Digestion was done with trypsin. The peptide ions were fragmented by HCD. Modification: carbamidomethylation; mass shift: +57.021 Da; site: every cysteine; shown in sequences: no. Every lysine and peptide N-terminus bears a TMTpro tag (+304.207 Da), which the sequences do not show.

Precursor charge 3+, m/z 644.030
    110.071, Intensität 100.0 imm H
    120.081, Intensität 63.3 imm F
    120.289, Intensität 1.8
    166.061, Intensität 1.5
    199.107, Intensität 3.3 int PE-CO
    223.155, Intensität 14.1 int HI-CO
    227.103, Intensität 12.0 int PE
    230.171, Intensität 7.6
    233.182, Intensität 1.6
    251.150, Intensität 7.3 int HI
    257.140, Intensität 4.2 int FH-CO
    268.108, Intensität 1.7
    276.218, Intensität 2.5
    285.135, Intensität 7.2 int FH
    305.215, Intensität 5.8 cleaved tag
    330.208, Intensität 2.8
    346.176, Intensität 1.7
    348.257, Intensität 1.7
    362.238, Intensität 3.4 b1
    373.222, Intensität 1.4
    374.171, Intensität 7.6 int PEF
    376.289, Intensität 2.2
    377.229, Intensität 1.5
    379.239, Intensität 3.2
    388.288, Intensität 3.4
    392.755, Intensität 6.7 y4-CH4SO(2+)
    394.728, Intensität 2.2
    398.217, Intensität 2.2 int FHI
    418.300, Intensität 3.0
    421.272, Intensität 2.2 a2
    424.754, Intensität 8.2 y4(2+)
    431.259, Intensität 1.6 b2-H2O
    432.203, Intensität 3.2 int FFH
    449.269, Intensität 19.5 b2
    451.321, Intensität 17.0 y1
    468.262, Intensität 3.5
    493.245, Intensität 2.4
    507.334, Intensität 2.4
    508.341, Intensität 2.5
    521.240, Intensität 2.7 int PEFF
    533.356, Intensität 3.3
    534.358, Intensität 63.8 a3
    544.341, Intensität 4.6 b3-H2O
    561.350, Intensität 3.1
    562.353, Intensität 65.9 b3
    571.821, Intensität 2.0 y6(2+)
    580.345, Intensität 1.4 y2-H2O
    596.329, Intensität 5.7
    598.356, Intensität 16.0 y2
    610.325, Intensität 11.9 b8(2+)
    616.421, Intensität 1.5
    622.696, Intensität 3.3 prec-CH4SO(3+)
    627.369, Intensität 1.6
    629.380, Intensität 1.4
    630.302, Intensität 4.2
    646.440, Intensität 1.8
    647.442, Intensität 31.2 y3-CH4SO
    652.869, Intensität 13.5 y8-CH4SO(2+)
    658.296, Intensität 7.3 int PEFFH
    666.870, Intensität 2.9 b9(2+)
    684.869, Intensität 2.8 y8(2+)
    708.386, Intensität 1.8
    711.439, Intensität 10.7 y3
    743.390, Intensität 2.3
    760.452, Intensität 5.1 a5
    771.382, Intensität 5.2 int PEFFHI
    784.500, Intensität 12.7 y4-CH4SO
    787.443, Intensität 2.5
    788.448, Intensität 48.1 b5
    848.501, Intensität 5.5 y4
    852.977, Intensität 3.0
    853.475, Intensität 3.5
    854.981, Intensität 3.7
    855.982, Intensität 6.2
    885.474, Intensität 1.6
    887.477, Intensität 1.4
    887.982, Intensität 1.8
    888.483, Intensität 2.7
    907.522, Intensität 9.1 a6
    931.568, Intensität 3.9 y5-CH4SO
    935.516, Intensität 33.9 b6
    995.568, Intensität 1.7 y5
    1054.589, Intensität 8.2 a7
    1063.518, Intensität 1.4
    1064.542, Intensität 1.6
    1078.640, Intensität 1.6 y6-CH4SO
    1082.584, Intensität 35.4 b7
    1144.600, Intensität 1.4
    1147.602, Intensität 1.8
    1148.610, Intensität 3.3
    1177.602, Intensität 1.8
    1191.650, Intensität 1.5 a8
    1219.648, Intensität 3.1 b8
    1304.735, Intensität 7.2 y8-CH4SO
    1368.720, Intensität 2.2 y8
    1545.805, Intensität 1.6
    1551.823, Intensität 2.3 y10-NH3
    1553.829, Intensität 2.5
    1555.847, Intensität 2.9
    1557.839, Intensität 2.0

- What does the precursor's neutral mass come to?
  Mass (neutral) 1929.068 Da, computed as (m/z − 1.00728) × 3.

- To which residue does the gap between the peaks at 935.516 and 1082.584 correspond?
  Gap 147.068: phenylalanine (F), residue mass 147.068.

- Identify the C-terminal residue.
  K, lysine.

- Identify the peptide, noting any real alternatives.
  GSIPEFFHIM(ox)K
Match confidence: secure